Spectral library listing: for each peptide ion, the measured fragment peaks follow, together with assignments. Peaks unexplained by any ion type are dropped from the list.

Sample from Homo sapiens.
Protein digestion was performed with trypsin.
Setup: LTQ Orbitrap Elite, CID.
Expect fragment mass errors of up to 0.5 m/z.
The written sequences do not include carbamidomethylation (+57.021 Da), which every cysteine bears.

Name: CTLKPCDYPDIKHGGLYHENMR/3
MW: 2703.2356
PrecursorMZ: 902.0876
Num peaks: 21
357.10 7 b3-H2O
607.23 26 y10²⁺
686.35 6 y5
728.17 24 y12²⁺
806.17 14 b13-H2O²⁺
833.86 15 y14²⁺
843.68 9 b14²⁺
849.24 9 y6
875.47 15 b7
876.38 4 b7 M+1
915.71 25 y15²⁺
1019.48 12 y8
1053.21 6 y17²⁺
1076.53 30 y9
1077.64 15 y9 M+1
1101.74 100 y18²⁺
1165.62 5 y19²⁺
1213.55 25 y10
1214.61 13 y10 M+1
1250.55 7 b10
1363.75 6 b11
Match probability: 0.99

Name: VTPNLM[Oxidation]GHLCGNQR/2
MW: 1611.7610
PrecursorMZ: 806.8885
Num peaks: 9
474.30 5 y4
634.29 10 y5
707.11 100 y12²⁺
747.49 10 y6
757.48 12 y13²⁺
884.54 6 y7
941.35 16 y8
942.50 11 y8 M+1
1088.44 7 y9
Match probability: 0.99